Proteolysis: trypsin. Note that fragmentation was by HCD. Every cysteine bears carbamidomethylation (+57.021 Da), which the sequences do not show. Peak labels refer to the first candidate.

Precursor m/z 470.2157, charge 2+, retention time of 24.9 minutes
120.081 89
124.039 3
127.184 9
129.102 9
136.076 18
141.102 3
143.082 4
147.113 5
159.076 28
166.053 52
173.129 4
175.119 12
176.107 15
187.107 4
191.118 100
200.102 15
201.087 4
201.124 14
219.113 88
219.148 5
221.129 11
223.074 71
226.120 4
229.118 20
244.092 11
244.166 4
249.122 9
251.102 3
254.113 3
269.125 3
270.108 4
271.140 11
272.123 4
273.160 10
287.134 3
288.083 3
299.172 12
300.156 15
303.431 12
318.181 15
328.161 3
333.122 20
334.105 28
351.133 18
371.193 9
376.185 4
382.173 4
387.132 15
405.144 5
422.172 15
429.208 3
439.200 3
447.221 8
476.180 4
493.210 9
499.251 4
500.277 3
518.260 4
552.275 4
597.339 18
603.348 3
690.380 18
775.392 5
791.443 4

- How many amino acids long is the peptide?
  9 residues.

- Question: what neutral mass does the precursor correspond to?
  938.417 Da, the result of (m/z minus 1.00728) times 2.

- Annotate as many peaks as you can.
    166.053 y1
  223.074 y2
  351.133 y3
  422.172 y4
  493.210 y5
  219.113 b2
  318.181 b3
  447.221 b4
  518.260 b5
  159.076 y2-CH4SO
  287.134 y3-CH4SO
  333.122 y3-H2O
  334.105 y3-NH3
  405.144 y4-NH3
  476.180 y5-NH3
  429.208 b4-H2O
  191.118 a2
  143.082 int. AA
  200.102 int. AQ
  201.087 int. EA
  201.124 int. VE-CO
  229.118 int. VE
  254.113 int. EAA-H2O
  271.140 int. AAQ
  272.123 int. EAA
  300.156 int. VEA
  328.161 int. AAQG
  371.193 int. VEAA
  376.185 int. FVE
  120.081 immonium F

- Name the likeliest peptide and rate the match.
  1. AFVEAAQGM[Oxidation]	99%